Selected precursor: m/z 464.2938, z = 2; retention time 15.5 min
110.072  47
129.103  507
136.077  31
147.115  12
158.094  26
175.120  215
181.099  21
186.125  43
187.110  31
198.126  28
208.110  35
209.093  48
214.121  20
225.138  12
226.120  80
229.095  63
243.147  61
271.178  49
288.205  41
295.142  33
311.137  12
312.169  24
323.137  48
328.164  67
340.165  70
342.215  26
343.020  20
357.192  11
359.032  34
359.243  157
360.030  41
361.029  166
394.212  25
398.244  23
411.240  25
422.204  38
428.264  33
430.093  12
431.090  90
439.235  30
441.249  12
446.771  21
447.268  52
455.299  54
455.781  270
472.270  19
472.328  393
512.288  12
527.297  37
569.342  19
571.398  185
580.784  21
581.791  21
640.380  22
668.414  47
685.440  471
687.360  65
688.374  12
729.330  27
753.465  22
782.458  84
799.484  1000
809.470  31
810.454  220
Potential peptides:
1. KNNVLAIR	99%
Elemental formula: C40H74N14O11; Monoisotopic mass: 926.5661 Da; Share of listed intensity explained: 65%; Protein: Olfactomedin-4 (OLFM4, Q6UX06); Observed mass: 926.573 Da; Order not shown by the fragments: none
Interpreted peaks:
y(1)+: 175.120
y(2)+: 288.205
y(3)+: 359.243
y(4)+: 472.328
y(5)+: 571.398
y(6)+: 685.440
y(7)+: 799.484
b(2)+: 243.147
b(3)+: 357.192
b(5)+: 569.342
b(6)+: 640.380
b(7)+: 753.465
y(1)-NH3+: 158.094
y(2)-NH3+: 271.178
y(3)-NH3+: 342.215
y(4)-NH3+: 455.299
y(6)-NH3+: 668.414
y(7)-NH3+: 782.458
b(2)-H2O+: 225.138
b(2)-NH3+: 226.120
b(3)-NH3+: 340.165
b(4)-NH3+: 439.235
p-NH3++: 455.781
NV-CO internal: 186.125
NV internal: 214.121
NN internal: 229.095
NNV internal: 328.164
NVLA internal: 398.244
NNVL internal: 441.249

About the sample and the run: Sample from Homo sapiens. Ions fragmented via HCD.